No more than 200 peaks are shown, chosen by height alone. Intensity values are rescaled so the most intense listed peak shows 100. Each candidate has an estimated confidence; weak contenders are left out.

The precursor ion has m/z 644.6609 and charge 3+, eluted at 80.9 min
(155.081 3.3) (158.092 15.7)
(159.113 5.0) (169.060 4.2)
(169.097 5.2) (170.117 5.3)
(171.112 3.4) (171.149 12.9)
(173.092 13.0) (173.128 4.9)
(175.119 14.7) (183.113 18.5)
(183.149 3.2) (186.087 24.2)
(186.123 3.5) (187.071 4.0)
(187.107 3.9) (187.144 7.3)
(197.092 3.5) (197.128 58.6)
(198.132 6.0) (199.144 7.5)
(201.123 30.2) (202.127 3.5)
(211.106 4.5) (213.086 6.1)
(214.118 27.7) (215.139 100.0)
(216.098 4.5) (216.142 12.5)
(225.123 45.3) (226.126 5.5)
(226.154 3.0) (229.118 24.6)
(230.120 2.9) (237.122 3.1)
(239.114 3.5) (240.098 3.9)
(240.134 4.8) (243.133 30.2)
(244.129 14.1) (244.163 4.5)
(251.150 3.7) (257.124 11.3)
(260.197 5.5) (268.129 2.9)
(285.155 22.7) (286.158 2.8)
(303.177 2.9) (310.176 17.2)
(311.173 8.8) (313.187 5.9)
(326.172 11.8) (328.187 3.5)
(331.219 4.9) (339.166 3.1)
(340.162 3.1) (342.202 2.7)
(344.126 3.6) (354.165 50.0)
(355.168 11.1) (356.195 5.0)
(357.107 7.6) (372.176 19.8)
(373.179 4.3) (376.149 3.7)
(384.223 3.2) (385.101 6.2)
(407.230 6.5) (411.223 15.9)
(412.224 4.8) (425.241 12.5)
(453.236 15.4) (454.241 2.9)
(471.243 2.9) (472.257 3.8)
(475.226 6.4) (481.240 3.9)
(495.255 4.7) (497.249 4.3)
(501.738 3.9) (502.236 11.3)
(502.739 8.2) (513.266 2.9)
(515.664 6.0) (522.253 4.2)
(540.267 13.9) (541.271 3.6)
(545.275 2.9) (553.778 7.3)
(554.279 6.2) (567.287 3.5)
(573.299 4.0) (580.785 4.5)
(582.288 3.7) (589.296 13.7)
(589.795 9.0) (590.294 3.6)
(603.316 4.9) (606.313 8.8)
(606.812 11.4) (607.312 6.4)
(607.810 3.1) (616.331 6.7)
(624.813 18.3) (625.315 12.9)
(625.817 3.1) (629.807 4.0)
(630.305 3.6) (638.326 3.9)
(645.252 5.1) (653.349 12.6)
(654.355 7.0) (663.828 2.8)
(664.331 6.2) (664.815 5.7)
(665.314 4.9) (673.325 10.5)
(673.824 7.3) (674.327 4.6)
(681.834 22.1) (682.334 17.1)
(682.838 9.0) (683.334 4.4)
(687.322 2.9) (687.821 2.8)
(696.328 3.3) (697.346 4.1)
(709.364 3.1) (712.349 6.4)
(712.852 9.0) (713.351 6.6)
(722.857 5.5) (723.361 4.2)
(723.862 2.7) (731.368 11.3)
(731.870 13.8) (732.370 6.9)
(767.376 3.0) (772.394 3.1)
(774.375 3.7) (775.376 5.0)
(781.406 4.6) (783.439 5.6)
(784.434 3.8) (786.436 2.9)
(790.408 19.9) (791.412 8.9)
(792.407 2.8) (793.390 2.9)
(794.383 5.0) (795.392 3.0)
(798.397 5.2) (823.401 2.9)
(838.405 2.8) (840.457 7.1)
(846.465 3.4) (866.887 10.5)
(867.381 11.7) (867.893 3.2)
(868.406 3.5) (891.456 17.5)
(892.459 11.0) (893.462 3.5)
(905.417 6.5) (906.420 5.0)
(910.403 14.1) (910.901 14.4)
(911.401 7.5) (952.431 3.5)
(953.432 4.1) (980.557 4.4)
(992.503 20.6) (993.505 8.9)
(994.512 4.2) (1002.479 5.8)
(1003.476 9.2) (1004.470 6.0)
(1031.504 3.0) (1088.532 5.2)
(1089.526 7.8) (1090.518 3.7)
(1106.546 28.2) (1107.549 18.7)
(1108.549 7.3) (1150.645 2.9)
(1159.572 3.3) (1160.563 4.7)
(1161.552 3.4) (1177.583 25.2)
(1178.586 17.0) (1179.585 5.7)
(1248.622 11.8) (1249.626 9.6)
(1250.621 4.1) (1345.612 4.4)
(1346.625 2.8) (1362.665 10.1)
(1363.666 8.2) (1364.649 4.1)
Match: ELEVVNAANTTHLETYK
Confidence in the match: 0.99
Modified residues: none | Formula: C84H134N22O30 | Monoisotopic mass: 1930.9636 Da | Precursor mass error: -1.4 ppm | Explained intensity: 62% | Protein match: NADP-dependent malic enzyme (maeB, Q5LWG9) | Protein positions: 494-510 | Protein's organism: Ruegeria pomeroyi | Residues whose order the peaks leave open: E1-L2, Y16-K17
Fragment ions: a2 at 215.139, b3-H2O at 354.165, b2-H2O at 225.123, int. EV-CO at 201.123, b2 at 243.133, y9 at 1106.546, int. VN at 214.118, y10 at 1177.583, int. EV at 229.118, int. NA at 186.087, int. VNA at 285.155, y12++ at 681.834, y8 at 992.503, y6 at 790.408, b3 at 372.176, y9 isotope at 1107.549, y11++ at 624.813, y7 at 891.456, y2 at 310.176, y12++ isotope at 682.334, y10 isotope at 1178.586, y3 at 411.223, int. NA-CO at 158.092, b4-H2O at 453.236, y4 at 540.267, y13++ isotope at 731.870, y10++ at 589.296, int. VV-CO at 171.149, y11++ isotope at 625.315, y5 at 653.349, a2 isotope at 216.142, y11 at 1248.622, y13++ at 731.368, int. NAA at 257.124, b3-H2O isotope at 355.168, y7 isotope at 892.459, y12-NH3++ at 673.325, y12 at 1362.665, y11 isotope at 1249.626, y10++ isotope at 589.795, y12++ 2nd isotope at 682.838, y8 isotope at 993.505, y6 isotope at 791.412, y12 isotope at 1363.666, y9-NH3 at 1089.526, int. VV at 199.144, y12-NH3++ isotope at 673.824, y9++ at 553.778, y9 2nd isotope at 1108.549, y5 isotope at 654.355, y13++ 2nd isotope at 732.370, y9++ isotope at 554.279, int. VVN at 313.187, y10 2nd isotope at 1179.585, y13-NH3++ at 722.857, b2-H2O isotope at 226.126, y9-H2O at 1088.532, int. VNAA at 356.195, y3 isotope at 412.224, y10-NH3 at 1160.563, y12-NH3++ 2nd isotope at 674.327, y10-NH3++ at 580.785, int. NT at 216.098, int. EV-H2O at 211.106, y12++ 3rd isotope at 683.334, b3 isotope at 373.179, y13-NH3++ isotope at 723.361, y8 2nd isotope at 994.512, y4-H2O at 522.253, y11 2nd isotope at 1250.621, int. THLE at 481.240, int. HL at 251.150, y4 isotope at 541.271, y10++ 2nd isotope at 590.294, int. VN-CO at 186.123, int. EVV at 328.187, y7 2nd isotope at 893.462, int. TH at 239.114, int. EV-CO isotope at 202.127, y10-H2O at 1159.572, int. VVNA at 384.223, y11++ 2nd isotope at 625.817, int. TTH at 340.162, y6-H2O at 772.394, b4 at 471.243, b4-H2O isotope at 454.241, int. EV isotope at 230.120, int. VNA isotope at 286.158, y13-NH3++ 2nd isotope at 723.862, int. LEV at 342.202
Probably co-isolated: TLIRPPSSQLGPITPAER (3+, m/z 645.03): y1 at 175.119, y5 at 573.299, y7 at 783.439, y8 at 840.457, b9 at 980.557

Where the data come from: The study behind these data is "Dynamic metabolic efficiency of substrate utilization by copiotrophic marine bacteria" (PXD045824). Species listed for the study: Alteromonas macleodii and Ruegeria pomeroyi DSS-3. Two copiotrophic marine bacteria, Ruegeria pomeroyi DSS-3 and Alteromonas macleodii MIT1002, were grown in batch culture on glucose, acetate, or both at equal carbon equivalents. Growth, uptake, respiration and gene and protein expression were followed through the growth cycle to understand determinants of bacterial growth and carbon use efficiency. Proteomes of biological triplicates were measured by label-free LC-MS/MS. Sample conditions: strain: DSS-3; material: cells; medium: acetate. Proteins were digested with trypsin. Mass spectrometer: Orbitrap Fusion.